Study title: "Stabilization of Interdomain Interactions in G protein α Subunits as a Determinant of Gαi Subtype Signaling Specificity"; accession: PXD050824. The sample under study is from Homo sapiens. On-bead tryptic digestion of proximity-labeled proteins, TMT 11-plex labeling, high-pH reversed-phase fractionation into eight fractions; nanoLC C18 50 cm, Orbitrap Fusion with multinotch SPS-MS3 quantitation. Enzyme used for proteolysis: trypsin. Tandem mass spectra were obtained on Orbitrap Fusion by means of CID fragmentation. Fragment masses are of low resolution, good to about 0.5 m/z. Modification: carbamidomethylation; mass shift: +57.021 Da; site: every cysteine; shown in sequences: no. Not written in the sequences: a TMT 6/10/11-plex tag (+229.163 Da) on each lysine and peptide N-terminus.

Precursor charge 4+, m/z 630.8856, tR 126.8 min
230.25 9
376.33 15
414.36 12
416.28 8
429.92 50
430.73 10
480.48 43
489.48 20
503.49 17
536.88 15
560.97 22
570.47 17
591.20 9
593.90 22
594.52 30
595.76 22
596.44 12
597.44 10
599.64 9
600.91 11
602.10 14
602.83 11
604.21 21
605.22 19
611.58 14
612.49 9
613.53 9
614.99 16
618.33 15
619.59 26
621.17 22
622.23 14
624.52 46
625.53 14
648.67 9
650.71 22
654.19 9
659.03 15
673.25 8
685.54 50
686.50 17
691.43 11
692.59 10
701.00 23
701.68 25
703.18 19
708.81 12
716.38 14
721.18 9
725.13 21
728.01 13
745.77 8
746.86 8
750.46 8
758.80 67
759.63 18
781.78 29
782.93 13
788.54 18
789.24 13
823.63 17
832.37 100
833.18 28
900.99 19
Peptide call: ALPLPHFDTINLPEKK
Estimated confidence: secure
PTMs: only the fixed ones | Elemental formula: C110[13C]12H197N24[15N]3O29 | Monoisotopic mass: 2519.5084 Da | Intensity explained: 38% | Bond coverage: 9 of 15 | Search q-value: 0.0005 | Observed mass: 2519.513 Da | Stretches of unproven order: A1-L2, P3-L4, P5-H6, I10-N11, P13-K15
Peaks accounted for:
230.25 9 ?
376.33 15 y1
414.36 12 b2
416.28 8 ?
429.92 50 b6²⁺
430.73 10 ?
480.48 43 y4²⁺
489.48 20 ?
503.49 17 b7²⁺
536.88 15 ?
560.97 22 b8²⁺
570.47 17 ?
591.20 9 ?
593.90 22 ?
594.52 30 ?
595.76 22 ?
596.44 12 ?
597.44 10 ?
599.64 9 ?
600.91 11 ?
602.10 14 ?
602.83 11 ?
604.21 21 ?
605.22 19 ?
611.58 14 b9²⁺
612.49 9 ?
613.53 9 ?
614.99 16 ?
618.33 15 ?
619.59 26 ?
621.17 22 ?
622.23 14 ?
624.52 46 b4
625.53 14 b4+i
648.67 9 ?
650.71 22 ?
654.19 9 ?
659.03 15 ?
673.25 8 ?
685.54 50 ?
686.50 17 ?
691.43 11 ?
692.59 10 ?
701.00 23 y8²⁺
701.68 25 ?
703.18 19 ?
708.81 12 ?
716.38 14 ?
721.18 9 ?
725.13 21 b11²⁺
728.01 13 ?
745.77 8 ?
746.86 8 ?
750.46 8 ?
758.80 67 y9²⁺
759.63 18 ?
781.78 29 b12²⁺
782.93 13 ?
788.54 18 ?
789.24 13 ?
823.63 17 ?
832.37 100 y10²⁺
833.18 28 ?
900.99 19 ?